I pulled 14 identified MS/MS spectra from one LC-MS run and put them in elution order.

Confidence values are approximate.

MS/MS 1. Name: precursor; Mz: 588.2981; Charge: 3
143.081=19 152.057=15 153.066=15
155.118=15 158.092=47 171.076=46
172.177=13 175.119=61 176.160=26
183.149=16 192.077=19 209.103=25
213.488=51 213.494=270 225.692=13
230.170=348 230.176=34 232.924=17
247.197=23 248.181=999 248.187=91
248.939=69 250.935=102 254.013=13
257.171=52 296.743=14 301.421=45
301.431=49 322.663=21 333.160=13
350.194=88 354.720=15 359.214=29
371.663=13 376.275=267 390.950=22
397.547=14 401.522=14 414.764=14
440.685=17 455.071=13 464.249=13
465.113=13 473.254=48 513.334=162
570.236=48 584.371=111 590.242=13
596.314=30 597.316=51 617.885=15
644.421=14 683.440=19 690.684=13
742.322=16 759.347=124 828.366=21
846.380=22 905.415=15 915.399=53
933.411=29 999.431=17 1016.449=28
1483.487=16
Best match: [TMT6plex]-ENNGDSSM[Oxidation]VAHK[TMT6plex] (confidence 0.99)
Formula: C66[13C]8H121N19[15N]2O26S
Cleavages seen: 9 of 11
Organism: Mus musculus
Explained peaks: 230.170 [tag ion] | 257.171 [y2++] | 359.214 [b1+] | 376.275 [y1+] | 473.254 [b2+] | 513.334 [y2+] | 584.371 [y3+] | 683.440 [y4+] | 742.322 [b5-NH3+] | 759.347 [b5+] | 828.366 [b6-H2O+] | 846.380 [b6+] | 905.415 [a7+] | 915.399 [b7-H2O+] | 933.411 [b7+] | 1016.449 [b8-CH4SO+]

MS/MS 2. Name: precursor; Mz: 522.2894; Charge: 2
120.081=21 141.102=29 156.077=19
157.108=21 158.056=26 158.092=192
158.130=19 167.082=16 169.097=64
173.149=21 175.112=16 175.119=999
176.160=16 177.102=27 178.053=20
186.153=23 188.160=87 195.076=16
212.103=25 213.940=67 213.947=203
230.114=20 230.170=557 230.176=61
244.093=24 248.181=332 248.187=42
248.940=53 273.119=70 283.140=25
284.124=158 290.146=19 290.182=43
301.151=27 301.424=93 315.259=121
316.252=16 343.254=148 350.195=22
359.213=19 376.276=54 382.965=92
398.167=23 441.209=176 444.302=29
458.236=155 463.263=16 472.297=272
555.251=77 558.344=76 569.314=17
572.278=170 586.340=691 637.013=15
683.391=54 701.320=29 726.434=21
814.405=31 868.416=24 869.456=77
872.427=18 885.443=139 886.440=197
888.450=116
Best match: [TMT6plex]-LENPADR (confidence 0.99)
Formula: C41[13C]4H75N12[15N]O15
Cleavages seen: 6 of 6
Organism: Mus musculus
Explained peaks: 141.102 [internal PA-CO] | 157.108 [y1-H2O+] | 158.092 [y1-NH3+] | 169.097 [internal PA] | 175.119 [y1+] | 212.103 [internal NP] | 230.170 [tag ion] | 244.093 [internal EN] | 273.119 [y2-NH3+] | 283.140 [internal NPA] | 284.124 [internal PAD] | 290.146 [y2+] | 315.259 [a1+] | 343.254 [b1+] | 398.167 [internal NPAD] | 441.209 [y4-NH3+] | 444.302 [a2+] | 458.236 [y4+] | 472.297 [b2+] | 555.251 [y5-NH3+] | 558.344 [a3+] | 569.314 [b3-NH3+] | 572.278 [y5+] | 586.340 [b3+] | 683.391 [b4+] | 701.320 [y6+] | 869.456 [b6+]

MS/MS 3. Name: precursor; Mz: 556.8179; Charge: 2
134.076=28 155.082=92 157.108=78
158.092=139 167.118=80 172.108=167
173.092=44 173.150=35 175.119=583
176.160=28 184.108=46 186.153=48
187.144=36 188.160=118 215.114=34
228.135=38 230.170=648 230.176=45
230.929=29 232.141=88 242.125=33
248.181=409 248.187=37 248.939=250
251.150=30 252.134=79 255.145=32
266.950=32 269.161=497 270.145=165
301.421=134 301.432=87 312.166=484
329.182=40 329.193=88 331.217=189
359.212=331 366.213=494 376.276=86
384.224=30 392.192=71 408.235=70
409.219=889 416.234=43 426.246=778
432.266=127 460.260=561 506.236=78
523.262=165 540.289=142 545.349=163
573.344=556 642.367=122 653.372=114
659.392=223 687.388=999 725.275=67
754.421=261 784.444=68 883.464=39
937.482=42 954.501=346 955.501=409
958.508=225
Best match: [TMT6plex]-ETLNPPGR (confidence 0.99)
Formula: C45[13C]4H82N13[15N]O15
Cleavages seen: 7 of 7
Organism: Mus musculus
Explained peaks: 155.082 [internal PG] | 157.108 [y1-H2O+] | 158.092 [y1-NH3+] | 175.119 [y1+] | 215.114 [y2-NH3+] | 228.135 [internal LN] | 230.170 [tag ion] | 232.141 [y2+] | 252.134 [internal PPG] | 312.166 [y3-NH3+] | 329.182 [internal TLN] | 329.193 [y3+] | 331.217 [a1+] | 359.212 [b1+] | 408.235 [y4-H2O+] | 409.219 [y4-NH3+] | 426.246 [y4+] | 432.266 [a2+] | 460.260 [b2+] | 523.262 [y5-NH3+] | 540.289 [y5+] | 545.349 [a3+] | 573.344 [b3+] | 653.372 [y6+] | 659.392 [a4+] | 687.388 [b4+] | 754.421 [y7+] | 784.444 [b5+]

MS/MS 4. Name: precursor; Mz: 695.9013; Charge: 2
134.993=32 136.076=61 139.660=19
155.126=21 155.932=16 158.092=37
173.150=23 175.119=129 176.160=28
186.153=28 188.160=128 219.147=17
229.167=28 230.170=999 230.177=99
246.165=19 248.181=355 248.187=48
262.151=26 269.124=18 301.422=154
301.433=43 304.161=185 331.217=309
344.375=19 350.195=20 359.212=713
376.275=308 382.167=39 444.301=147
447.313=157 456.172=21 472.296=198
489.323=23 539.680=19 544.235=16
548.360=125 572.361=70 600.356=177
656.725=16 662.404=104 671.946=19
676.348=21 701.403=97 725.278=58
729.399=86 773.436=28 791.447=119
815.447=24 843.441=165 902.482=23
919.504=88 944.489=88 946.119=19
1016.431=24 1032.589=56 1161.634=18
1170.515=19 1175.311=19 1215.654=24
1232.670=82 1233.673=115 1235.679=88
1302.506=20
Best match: [TMT6plex]-EIQENTAK[TMT6plex] (confidence 0.99)
Formula: C54[13C]8H105N13[15N]2O20
Cleavages seen: 7 of 7
Explained peaks: 230.170 [tag ion] | 331.217 [a1+] | 359.212 [b1+] | 376.275 [y1+] | 444.301 [a2+] | 447.313 [y2+] | 472.296 [b2+] | 548.360 [y3+] | 572.361 [a3+] | 600.356 [b3+] | 662.404 [y4+] | 701.403 [a4+] | 729.399 [b4+] | 773.436 [y5-H2O+] | 791.447 [y5+] | 815.447 [a5+] | 843.441 [b5+] | 902.482 [y6-NH3+] | 919.504 [y6+] | 944.489 [b6+] | 1032.589 [y7+]

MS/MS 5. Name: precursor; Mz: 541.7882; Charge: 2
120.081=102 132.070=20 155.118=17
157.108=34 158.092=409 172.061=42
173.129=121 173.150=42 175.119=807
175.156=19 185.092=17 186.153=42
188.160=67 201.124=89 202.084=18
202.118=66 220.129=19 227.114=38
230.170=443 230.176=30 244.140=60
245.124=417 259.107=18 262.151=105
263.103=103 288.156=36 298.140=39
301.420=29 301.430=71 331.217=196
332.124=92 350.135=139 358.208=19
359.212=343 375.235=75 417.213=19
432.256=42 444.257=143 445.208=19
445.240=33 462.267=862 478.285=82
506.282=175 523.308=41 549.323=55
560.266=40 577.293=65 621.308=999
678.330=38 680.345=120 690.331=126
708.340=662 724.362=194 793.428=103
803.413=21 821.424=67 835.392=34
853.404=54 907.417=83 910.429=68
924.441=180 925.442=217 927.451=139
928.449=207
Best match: [TMT6plex]-EFDSISR (confidence 0.99)
Formula: C44[13C]4H76N11[15N]O16
Cleavages seen: 6 of 6
Organism: Mus musculus
Explained peaks: 120.081 [immonium F] | 157.108 [y1-H2O+] | 158.092 [y1-NH3+] | 173.129 [internal SI-CO] | 175.119 [y1+] | 201.124 [internal SI] | 230.170 [tag ion] | 244.140 [y2-H2O+] | 245.124 [y2-NH3+] | 262.151 [y2+] | 263.103 [internal FD] | 288.156 [internal SIS] | 331.217 [a1+] | 332.124 [internal FDS-H2O] | 350.135 [internal FDS] | 358.208 [y3-NH3+] | 359.212 [b1+] | 375.235 [y3+] | 444.257 [y4-H2O+] | 445.240 [y4-NH3+] | 462.267 [y4+] | 478.285 [a2+] | 506.282 [b2+] | 560.266 [y5-NH3+] | 577.293 [y5+] | 621.308 [b3+] | 680.345 [a4+] | 690.331 [b4-H2O+] | 708.340 [b4+] | 724.362 [y6+] | 793.428 [a5+] | 803.413 [b5-H2O+] | 821.424 [b5+]

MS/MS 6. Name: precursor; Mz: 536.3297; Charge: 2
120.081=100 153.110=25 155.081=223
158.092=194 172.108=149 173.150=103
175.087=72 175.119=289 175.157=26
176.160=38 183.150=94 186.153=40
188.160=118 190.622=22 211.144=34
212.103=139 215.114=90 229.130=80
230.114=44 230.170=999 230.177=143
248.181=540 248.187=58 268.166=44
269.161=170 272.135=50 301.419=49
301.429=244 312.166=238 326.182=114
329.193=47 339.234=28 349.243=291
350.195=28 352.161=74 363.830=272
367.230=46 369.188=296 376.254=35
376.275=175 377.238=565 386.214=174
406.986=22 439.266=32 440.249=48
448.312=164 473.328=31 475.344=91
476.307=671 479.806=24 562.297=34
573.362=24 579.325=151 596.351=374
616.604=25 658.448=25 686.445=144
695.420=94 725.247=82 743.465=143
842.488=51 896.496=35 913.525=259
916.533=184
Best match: [TMT6plex]-FVPLGPGR (confidence 0.99)
Formula: C48[13C]4H83N12[15N]O11
Cleavages seen: 6 of 7
Organism: Mus musculus
Explained peaks: 120.081 [immonium F] | 155.081 [internal GP] | 158.092 [y1-NH3+] | 175.119 [y1+] | 183.150 [internal PL-CO] | 211.144 [internal PL] | 212.103 [internal GPG] | 215.114 [y2-NH3+] | 230.170 [tag ion] | 268.166 [internal PLG] | 312.166 [y3-NH3+] | 329.193 [y3+] | 349.243 [a1+] | 369.188 [y4-NH3+] | 377.238 [b1+] | 386.214 [y4+] | 448.312 [a2+] | 476.307 [b2+] | 573.362 [b3+] | 579.325 [y6-NH3+] | 596.351 [y6+] | 658.448 [a4+] | 686.445 [b4+] | 695.420 [y7+] | 743.465 [b5+]

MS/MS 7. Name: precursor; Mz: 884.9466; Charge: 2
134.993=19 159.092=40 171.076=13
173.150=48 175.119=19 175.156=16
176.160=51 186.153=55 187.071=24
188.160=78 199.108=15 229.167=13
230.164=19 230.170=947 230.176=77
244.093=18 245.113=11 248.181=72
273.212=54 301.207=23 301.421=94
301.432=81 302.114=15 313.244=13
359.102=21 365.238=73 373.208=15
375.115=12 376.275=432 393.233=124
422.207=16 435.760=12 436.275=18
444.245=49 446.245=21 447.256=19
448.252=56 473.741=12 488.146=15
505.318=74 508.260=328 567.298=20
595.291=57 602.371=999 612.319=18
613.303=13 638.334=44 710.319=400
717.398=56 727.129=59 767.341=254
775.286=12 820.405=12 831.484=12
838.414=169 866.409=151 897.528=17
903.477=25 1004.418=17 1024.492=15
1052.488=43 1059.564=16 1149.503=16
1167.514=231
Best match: [TMT6plex]-YDSDGVWDPEK[TMT6plex] (confidence 0.99)
Formula: C74[13C]8H119N15[15N]2O26
Cleavages seen: 10 of 10
Organism: Mus musculus
Explained peaks: 159.092 [immonium W] | 230.170 [tag ion] | 302.114 [internal WD] | 365.238 [a1+] | 375.115 [internal DSDG] | 376.275 [y1+] | 393.233 [b1+] | 505.318 [y2+] | 508.260 [b2+] | 567.298 [a3+] | 595.291 [b3+] | 602.371 [y3+] | 710.319 [b4+] | 717.398 [y4+] | 767.341 [b5+] | 838.414 [a6+] | 866.409 [b6+] | 903.477 [y5+] | 1024.492 [a7+] | 1052.488 [b7+] | 1059.564 [y7+] | 1149.503 [b8-H2O+] | 1167.514 [b8+]

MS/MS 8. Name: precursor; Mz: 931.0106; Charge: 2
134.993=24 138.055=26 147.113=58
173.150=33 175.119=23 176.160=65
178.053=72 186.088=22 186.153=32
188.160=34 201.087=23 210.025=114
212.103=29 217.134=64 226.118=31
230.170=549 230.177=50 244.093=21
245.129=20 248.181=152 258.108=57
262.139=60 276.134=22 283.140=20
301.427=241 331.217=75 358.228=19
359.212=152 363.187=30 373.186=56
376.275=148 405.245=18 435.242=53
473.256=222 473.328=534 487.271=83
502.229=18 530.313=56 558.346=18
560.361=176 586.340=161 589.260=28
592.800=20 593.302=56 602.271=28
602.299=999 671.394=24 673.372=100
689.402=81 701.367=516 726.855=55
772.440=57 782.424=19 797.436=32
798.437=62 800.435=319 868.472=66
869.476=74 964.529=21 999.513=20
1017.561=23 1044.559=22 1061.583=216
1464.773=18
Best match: [TMT6plex]-EQDVVPFQESPK[TMT6plex] (confidence 0.99)
Formula: C78[13C]8H135N17[15N]2O26
Cleavages seen: 11 of 11
Organism: Mus musculus
Explained peaks: 217.134 [internal PF-CO] | 230.170 [tag ion] | 244.093 [internal QD] | 245.129 [internal PF] | 258.108 [internal QE] | 276.134 [internal FQ] | 331.217 [a1+] | 359.212 [b1+] | 373.186 [internal PFQ] | 376.275 [y1+] | 473.328 [y2+] | 487.271 [b2+] | 502.229 [internal PFQE] | 560.361 [y3+] | 589.260 [internal PFQES] | 602.299 [b3+] | 671.394 [y4-H2O+] | 673.372 [a4+] | 689.402 [y4+] | 701.367 [b4+] | 772.440 [a5+] | 782.424 [b5-H2O+] | 800.435 [b5+] | 964.529 [y6+] | 1044.559 [b7+] | 1061.583 [y7+]

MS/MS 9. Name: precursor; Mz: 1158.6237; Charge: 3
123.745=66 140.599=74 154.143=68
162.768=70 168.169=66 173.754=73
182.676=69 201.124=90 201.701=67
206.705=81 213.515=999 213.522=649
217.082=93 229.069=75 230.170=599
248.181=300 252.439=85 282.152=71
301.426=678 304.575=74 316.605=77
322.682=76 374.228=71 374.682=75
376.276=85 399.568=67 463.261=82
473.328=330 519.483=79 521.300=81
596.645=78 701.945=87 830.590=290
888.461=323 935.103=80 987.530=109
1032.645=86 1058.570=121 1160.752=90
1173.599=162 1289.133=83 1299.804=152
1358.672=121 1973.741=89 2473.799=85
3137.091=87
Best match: [Acetyl]-ATDNSK[TMT6plex]VADGQISTEVSEAPVASDK[TMT6plex]PK[TMT6plex] (confidence 0.90)
Formula: C140[13C]12H252N35[15N]3O53
Cleavages seen: 10 of 26
Explained peaks: 230.170 [tag ion] | 376.276 [y1+] | 473.328 [y2+] | 830.590 [y3+] | 888.461 [b6+] | 987.530 [b7+] | 1032.645 [y5+] | 1058.570 [b8+] | 1173.599 [b9+] | 1299.804 [y8+] | 1358.672 [b11+]

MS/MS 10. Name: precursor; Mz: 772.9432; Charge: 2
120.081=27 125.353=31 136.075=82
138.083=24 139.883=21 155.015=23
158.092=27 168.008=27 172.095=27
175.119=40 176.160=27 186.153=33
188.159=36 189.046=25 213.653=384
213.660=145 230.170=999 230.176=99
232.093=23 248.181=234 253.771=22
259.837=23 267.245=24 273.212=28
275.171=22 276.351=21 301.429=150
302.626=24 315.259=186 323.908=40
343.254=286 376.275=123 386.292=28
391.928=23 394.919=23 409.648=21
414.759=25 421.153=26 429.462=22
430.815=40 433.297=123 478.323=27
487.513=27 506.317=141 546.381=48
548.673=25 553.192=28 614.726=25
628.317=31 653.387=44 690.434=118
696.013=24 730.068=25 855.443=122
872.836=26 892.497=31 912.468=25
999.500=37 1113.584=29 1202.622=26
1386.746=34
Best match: [TMT6plex]-LYFSDGSLGK[TMT6plex] (confidence 0.99)
Formula: C66[13C]8H115N13[15N]2O20
Cleavages seen: 8 of 9
Organism: Mus musculus
Explained peaks: 120.081 [immonium F] | 136.075 [immonium Y] | 230.170 [tag ion] | 315.259 [a1+] | 343.254 [b1+] | 376.275 [y1+] | 433.297 [y2+] | 478.323 [a2+] | 506.317 [b2+] | 546.381 [y3+] | 653.387 [b3+] | 690.434 [y5+] | 855.443 [b5+] | 892.497 [y7+] | 912.468 [b6+] | 999.500 [b7+] | 1202.622 [y9+]

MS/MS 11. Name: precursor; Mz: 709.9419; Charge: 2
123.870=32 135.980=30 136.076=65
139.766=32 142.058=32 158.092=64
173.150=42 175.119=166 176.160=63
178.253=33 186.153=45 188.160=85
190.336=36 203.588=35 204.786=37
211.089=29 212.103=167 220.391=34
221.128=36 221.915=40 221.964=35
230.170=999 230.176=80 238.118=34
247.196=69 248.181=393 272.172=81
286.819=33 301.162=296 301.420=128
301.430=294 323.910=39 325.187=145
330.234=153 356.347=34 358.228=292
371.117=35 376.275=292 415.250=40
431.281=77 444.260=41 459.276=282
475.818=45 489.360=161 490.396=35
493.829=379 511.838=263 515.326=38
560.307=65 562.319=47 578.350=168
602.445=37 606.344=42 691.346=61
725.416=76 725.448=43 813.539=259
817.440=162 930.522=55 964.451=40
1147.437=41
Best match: [TMT6plex]-QTFPNILK[TMT6plex] (confidence 0.99)
Formula: C61[13C]8H113N13[15N]2O16
Cleavages seen: 6 of 7
Organism: Mus musculus
Explained peaks: 230.170 [tag ion] | 325.187 [internal PNI] | 330.234 [a1+] | 358.228 [b1+] | 376.275 [y1+] | 431.281 [a2+] | 459.276 [b2+] | 489.360 [y2+] | 578.350 [a3+] | 602.445 [y3+] | 606.344 [b3+] | 813.539 [y5+] | 817.440 [b5+] | 930.522 [b6+]

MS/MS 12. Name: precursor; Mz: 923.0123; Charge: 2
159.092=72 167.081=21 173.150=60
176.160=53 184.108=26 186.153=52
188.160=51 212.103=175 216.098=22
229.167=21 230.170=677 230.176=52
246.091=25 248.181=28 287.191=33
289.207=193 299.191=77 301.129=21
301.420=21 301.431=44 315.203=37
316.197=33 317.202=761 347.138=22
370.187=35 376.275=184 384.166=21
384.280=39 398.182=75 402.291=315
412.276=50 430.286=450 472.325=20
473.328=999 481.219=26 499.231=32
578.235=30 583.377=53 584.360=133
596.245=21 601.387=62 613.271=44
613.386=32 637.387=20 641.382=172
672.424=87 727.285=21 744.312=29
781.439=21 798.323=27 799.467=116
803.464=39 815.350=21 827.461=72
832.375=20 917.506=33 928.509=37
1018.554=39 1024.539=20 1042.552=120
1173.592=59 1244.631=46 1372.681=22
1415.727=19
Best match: [TMT6plex]-SLPNWTNMAQPK[TMT6plex] (confidence 0.99)
Formula: C77[13C]8H135N19[15N]2O22S
Cleavages seen: 10 of 11
Organism: Mus musculus
Explained peaks: 159.092 [immonium W] | 184.108 [internal PN-CO] | 212.103 [internal PN] | 216.098 [internal TN] | 230.170 [tag ion] | 246.091 [internal NM] | 289.207 [a1+] | 301.129 [internal NW] | 317.202 [b1+] | 347.138 [internal TNM] | 376.275 [y1+] | 398.182 [internal PNW] | 402.291 [a2+] | 412.276 [b2-H2O+] | 430.286 [b2+] | 473.328 [y2+] | 499.231 [internal PNWT] | 583.377 [y3-H2O+] | 584.360 [y3-NH3+] | 601.387 [y3+] | 613.271 [internal PNWTN] | 613.386 [a4+] | 641.382 [b4+] | 672.424 [y4+] | 744.312 [internal PNWTNM] | 799.467 [a5+] | 803.464 [y5+] | 827.461 [b5+] | 917.506 [y6+] | 928.509 [b6+] | 1018.554 [y7+] | 1024.539 [b7-H2O+] | 1042.552 [b7+] | 1173.592 [b8+] | 1244.631 [b9+] | 1372.681 [b10+] | 1415.727 [y10+]

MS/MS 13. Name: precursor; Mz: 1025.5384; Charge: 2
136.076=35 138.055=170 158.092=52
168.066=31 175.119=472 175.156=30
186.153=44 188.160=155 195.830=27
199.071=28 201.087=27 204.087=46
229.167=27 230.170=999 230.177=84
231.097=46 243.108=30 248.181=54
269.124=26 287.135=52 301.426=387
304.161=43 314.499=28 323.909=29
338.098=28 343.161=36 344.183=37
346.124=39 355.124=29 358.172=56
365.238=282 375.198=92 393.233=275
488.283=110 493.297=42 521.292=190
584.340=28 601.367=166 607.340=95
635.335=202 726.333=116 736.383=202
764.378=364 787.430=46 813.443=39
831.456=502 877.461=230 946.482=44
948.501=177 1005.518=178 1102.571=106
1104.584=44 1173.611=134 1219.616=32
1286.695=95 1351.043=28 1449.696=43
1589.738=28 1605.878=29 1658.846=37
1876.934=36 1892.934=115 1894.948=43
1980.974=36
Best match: [TMT6plex]-YQNELAGVDTELLAER (confidence 0.99)
Formula: C86[13C]4H145N22[15N]O31
Cleavages seen: 14 of 15
Organism: Mus musculus
Explained peaks: 136.076 [immonium Y] | 158.092 [y1-NH3+] | 175.119 [y1+] | 201.087 [internal AE] | 230.170 [tag ion] | 231.097 [internal TE] | 243.108 [internal QN] | 287.135 [y2-NH3+] | 304.161 [y2+] | 343.161 [internal AGVD] | 344.183 [internal TEL] | 346.124 [internal DTE] | 358.172 [y3-NH3+] | 365.238 [a1+] | 375.198 [y3+] | 393.233 [b1+] | 488.283 [y4+] | 493.297 [a2+] | 521.292 [b2+] | 584.340 [y5-NH3+] | 601.367 [y5+] | 607.340 [a3+] | 635.335 [b3+] | 736.383 [a4+] | 764.378 [b4+] | 813.443 [y7-H2O+] | 831.456 [y7+] | 877.461 [b5+] | 946.482 [y8+] | 948.501 [b6+] | 1005.518 [b7+] | 1102.571 [y10+] | 1104.584 [b8+] | 1173.611 [y11+] | 1219.616 [b9+] | 1286.695 [y12+] | 1449.696 [b11+] | 1658.846 [b13-NH3+]

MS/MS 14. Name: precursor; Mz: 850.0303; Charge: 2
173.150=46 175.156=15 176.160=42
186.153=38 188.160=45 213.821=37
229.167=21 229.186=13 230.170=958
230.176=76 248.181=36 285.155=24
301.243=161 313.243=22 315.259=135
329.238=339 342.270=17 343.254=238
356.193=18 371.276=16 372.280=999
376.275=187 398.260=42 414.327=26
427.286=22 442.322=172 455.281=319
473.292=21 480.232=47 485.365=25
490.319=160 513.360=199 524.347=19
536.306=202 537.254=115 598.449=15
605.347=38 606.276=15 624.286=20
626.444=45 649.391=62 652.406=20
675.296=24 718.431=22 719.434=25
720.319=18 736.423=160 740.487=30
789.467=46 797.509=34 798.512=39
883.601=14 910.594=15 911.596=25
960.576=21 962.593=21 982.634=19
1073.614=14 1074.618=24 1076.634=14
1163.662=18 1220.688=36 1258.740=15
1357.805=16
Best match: [TMT6plex]-IVAINGIALDNK[TMT6plex] (confidence 0.99)
Formula: C71[13C]8H137N17[15N]2O21
Cleavages seen: 11 of 11
Organism: Mus musculus
Explained peaks: 230.170 [tag ion] | 285.155 [internal ING] | 315.259 [a1+] | 343.254 [b1+] | 356.193 [internal AING] | 376.275 [y1+] | 414.327 [a2+] | 442.322 [b2+] | 473.292 [y2-NH3+] | 485.365 [a3+] | 490.319 [y2+] | 513.360 [b3+] | 598.449 [a4+] | 605.347 [y3+] | 626.444 [b4+] | 718.431 [y4+] | 740.487 [b5+] | 789.467 [y5+] | 797.509 [b6+] | 910.594 [b7+] | 1073.614 [y8+]

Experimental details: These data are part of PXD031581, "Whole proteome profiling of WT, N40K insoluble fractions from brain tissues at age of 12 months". Species: Mus musculus. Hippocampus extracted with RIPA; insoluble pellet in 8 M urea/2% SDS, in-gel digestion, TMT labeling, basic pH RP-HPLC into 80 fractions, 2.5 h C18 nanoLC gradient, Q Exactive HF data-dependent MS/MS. The sample: run type: fraction series; material: hippocampus; time: 12 months of age; extract: RIPA-insoluble fraction (8 M urea, 2% SDS); tmt mix: wild type and N40K transgenic; fraction: 28. Digestion enzyme: trypsin. The instrument in this experiment was Q Exactive HF; ions were fragmented by HCD.